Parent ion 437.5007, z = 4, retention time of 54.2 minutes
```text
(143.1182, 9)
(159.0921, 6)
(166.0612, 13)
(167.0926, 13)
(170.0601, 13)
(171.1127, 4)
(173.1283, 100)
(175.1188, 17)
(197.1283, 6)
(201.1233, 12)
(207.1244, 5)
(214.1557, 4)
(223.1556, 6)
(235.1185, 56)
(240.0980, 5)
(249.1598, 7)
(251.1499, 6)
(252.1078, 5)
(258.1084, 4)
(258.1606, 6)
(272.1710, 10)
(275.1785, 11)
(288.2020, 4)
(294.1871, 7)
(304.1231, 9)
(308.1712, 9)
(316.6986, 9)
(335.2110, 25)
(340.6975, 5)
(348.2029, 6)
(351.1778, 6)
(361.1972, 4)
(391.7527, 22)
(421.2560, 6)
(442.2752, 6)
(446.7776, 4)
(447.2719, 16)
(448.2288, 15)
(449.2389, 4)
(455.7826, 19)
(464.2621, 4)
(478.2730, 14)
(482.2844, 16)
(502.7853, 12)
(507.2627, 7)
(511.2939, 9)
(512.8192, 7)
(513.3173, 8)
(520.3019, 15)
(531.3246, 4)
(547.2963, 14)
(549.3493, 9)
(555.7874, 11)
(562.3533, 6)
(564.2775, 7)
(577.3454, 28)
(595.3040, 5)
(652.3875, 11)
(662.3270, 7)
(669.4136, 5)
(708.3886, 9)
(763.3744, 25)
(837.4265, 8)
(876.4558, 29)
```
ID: [+57.0215]-LLHGVMEQLGIARPR, 0.80; alternatively LLH[+57.0215]GVMEQLGIARPR, 0.05
Protein: Neuroendocrine protein 7B2 (SCG5, A0A3S5ZPW1)
Position in protein: 55-69
Protein's organism: Bos taurus
Precursor neutral mass: 1745.974 Da
Annotated peaks (top candidate):
b5: 577.3454
y6++: 335.2110
y7++: 391.7527
y8++: 455.7826
y1: 175.1188
y4-NH3: 482.2844
y8-NH3++: 447.2719
y9++: 520.3019
b4: 478.2730
y6-NH3: 652.3875
y2: 272.1710
int. LHG: 308.1712
a5: 549.3493
b6: 708.3886
a1: 143.1182
y9-H2O++: 511.2939
b7: 837.4265
b3: 421.2560
y6: 669.4136
b1: 171.1127

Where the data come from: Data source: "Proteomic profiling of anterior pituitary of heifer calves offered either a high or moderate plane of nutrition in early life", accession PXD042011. Species sampled: Bos taurus. Sample conditions: material: anterior pituitary; time: 21 weeks of age. Protease for the digest: trypsin. Spectra were recorded on Q Exactive HF using HCD fragmentation.